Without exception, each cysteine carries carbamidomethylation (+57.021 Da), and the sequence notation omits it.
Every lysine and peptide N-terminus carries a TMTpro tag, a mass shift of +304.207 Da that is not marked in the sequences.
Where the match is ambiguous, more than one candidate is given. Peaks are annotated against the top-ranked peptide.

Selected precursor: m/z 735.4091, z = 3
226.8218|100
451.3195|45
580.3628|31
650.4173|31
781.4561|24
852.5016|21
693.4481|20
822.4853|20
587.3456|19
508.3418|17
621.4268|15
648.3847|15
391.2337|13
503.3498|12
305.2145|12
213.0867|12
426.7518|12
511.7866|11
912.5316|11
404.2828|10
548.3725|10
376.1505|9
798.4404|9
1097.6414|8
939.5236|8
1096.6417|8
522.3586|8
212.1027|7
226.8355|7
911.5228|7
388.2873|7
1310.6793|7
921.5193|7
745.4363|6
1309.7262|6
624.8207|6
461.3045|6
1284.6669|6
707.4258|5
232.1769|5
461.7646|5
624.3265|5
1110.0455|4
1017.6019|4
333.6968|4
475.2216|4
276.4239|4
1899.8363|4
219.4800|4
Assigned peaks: y1 at 451.32; y2 at 580.36; y3 at 693.45; y4 at 822.49; b1 at 404.28; b2 at 503.35; b3 at 650.42; b4 at 781.46; b5 at 852.50; b6 at 939.52; y7-H2O at 1017.60; b6-H2O at 921.52; tag ion at 305.21
Rank 1: VVFMASTEGGVEIEK - near certain
PTMs: only the fixed ones
Precursor mass error: -0.0 ppm
Bond coverage: 10 of 14
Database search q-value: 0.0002
Residues the ladder does not order: T7-V11

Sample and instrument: Digestion: trypsin. The data come from Orbitrap Fusion Lumos.